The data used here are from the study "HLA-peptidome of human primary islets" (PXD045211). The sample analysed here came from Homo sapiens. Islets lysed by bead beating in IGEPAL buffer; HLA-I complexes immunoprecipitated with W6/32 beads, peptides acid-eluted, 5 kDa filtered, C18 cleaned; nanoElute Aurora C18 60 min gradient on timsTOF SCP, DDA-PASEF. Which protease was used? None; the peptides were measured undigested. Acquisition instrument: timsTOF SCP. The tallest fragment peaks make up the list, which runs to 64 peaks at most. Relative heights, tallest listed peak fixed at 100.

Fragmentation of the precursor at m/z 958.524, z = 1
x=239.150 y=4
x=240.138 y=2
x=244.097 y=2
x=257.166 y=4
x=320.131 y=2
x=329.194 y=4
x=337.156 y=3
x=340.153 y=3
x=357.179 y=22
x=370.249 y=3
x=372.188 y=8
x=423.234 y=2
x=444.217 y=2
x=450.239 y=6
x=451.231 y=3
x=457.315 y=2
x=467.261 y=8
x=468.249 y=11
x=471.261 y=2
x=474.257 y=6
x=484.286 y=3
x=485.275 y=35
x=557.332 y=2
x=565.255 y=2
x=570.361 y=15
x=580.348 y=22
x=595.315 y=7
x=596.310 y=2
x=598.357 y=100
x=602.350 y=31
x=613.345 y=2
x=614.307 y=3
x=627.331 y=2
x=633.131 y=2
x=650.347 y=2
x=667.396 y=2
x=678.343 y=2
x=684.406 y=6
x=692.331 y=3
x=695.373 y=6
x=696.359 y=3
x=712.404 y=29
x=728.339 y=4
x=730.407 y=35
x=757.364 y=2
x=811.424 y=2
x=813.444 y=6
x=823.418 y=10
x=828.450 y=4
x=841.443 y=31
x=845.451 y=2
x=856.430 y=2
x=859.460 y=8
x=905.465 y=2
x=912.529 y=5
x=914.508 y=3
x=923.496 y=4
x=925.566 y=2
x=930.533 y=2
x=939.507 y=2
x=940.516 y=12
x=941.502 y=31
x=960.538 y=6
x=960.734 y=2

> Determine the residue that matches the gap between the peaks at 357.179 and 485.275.
The distance between the peaks is 128.096, which fits the residue mass of lysine (K), 128.095.

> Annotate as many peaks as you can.
598.36 b5 | 485.28 b4 | 730.41 y6 | 941.50 precursor-NH3 | 841.44 b7 | 602.35 y5 | 712.40 b6 | 357.18 b3 | 580.35 b5-H2O | 570.36 a5 | 940.52 precursor-H2O | 468.25 b4-NH3 | 823.42 b7-H2O | 372.19 int DQK | 467.26 b4-H2O | 695.37 b6-NH3 | 684.41 a6 | 813.44 a7 | 474.26 y4 | 257.17 int QK | 484.29 int QKIN | 370.25 int QKI | 845.45 y7 | 244.10 int DQ

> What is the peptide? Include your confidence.
LDQKINEV
P(correct): 99%

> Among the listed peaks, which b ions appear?
b3, b4, b5, b6 and b7.

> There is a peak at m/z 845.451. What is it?
It is y7 at m/z 845.451: the last 7 residues (DQKINEV), charge 1+.

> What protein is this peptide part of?
Ornithine decarboxylase (ODC1, P11926), residues 24 to 31.

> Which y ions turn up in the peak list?
y4, y5, y6 and y7.